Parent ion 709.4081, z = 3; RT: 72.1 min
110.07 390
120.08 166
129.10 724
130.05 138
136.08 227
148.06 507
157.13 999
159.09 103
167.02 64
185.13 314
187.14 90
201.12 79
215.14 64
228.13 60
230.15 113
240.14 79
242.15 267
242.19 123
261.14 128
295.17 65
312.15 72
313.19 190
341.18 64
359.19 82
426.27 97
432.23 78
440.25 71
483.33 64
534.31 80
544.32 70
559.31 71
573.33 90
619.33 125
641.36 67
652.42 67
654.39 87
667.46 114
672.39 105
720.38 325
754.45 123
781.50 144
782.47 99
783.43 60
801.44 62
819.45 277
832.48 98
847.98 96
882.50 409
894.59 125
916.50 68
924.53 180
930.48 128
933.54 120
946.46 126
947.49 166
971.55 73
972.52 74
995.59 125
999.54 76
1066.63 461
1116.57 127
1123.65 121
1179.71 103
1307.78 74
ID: AIGALKLNIGDLQVTKETIE
Probability correct: 99%
Mods: none
Calculated mass: 2125.1994 Da
Share of listed intensity explained: 56%
Cleavages seen: 14 of 19
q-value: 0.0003
Protein: 26S proteasome non-ATPase regulatory subunit 13 (PSMD13, Q9UNM6)
Location: 117-136
Taxon: Homo sapiens
Observed mass: 2125.202 Da
Residues the ladder does not order: A1-I2, K6-L7, G10-D11, K16-T18
Peaks accounted for:
110.07 390 ?
120.08 166 ?
129.10 724 ?
130.05 138 y1-18
136.08 227 ?
148.06 507 y1
157.13 999 a2
159.09 103 ?
167.02 64 ?
185.13 314 b2
187.14 90 internal TI-28
201.12 79 internal VT
215.14 64 internal TI
228.13 60 internal LN
230.15 113 internal TK
240.14 79 ?
242.15 267 b3
242.19 123 internal LK
261.14 128 y2
295.17 65 ?
312.15 72 ?
313.19 190 b4
341.18 64 ?
359.19 82 internal TKE
426.27 97 b5
432.23 78 ?
440.25 71 ?
483.33 64 ?
534.31 80 ?
544.32 70 ?
559.31 71 ?
573.33 90 ?
619.33 125 y5
641.36 67 ?
652.42 67 ?
654.39 87 b13^2
667.46 114 b7
672.39 105 ?
720.38 325 y6
754.45 123 b15^2
781.50 144 b8
782.47 99 ?
783.43 60 ?
801.44 62 ?
819.45 277 y7
832.48 98 ?
847.98 96 ?
882.50 409 ?
894.59 125 b9
916.50 68 ?
924.53 180 b18-18^2
930.48 128 y8-17
933.54 120 b18^2
946.46 126 ?
947.49 166 ?
971.55 73 y18^2
972.52 74 ?
995.59 125 ?
999.54 76 ?
1066.63 461 b11
1116.57 127 ?
1123.65 121 ?
1179.71 103 b12
1307.78 74 b13
Looks chimeric with: KPDVVITEKGISDLAQHYL, charge 3, m/z 709.39; its peaks: 295.17 (y2) | 341.18 (b3) | 432.23 (y3) | 440.25 (b4) | 946.46 (y8) | 1116.57 (y10)

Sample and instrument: The study covers Escherichia coli and Homo sapiens. Experimental condition: strain: A549; material: cells. Keep in mind that nobody digested this sample with a protease before measuring it. Instrument: Orbitrap Exploris 480 (fragmentation by HCD).